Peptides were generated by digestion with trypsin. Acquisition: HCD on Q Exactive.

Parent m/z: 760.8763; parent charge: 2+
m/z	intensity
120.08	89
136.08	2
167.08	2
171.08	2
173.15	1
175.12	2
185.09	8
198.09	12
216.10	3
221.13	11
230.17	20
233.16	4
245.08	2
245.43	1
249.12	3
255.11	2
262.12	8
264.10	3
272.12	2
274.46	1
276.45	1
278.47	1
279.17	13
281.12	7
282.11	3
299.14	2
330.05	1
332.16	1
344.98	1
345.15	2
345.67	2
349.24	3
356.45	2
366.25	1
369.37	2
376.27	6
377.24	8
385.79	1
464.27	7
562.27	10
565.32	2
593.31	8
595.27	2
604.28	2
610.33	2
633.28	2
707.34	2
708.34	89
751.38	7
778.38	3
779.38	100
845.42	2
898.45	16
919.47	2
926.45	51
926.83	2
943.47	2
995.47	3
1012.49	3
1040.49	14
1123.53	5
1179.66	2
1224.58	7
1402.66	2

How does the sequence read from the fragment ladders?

The precursor appears at m/z 760.8763 with charge 2+; its neutral mass is 1519.738 Da.

b ladder, starting at 1.007 for a proton, read from the N-terminus:
b1 377.24: +376.23 = F with the terminal +229.16
b2 464.27: +87.03 = S
b3 593.31: +129.04 = E
b4 708.34: +115.03 = D
b5 779.38: +71.04 = A
b6 926.45: +147.07 = F
b7 1040.49: +114.04 = N
Beyond the last b ion, up to the whole peptide (MH+, less water): 462.24 = a gap, not read here

Reading, N- to C-terminus: [TMT6plex]-FSEDAFN[462.24 Da] (unresolved stretches are given as masses).

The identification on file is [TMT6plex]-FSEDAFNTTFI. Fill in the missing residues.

- TTFI: calculated 462.248, observed 462.24
Total: 1519.740 Da calculated, 1519.738 Da from the precursor.

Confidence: 0.99
What each peak is: F immonium 120.08, int. NT-18 198.09, int. NT 216.10, int. TF-28 221.13, whole tag 230.17, int. ED 245.08, int. TF 249.12, int. FN 262.12, y_2 279.17, a_1 349.24, b_1 377.24, b_2 464.27, a_3 565.32, b_3 593.31, b_4 708.34, a_5 751.38, b_5 779.38, a_6 898.45, b_6 926.45, a_7 1012.49, b_7 1040.49, b_8-18 1123.53, b_9-18 1224.58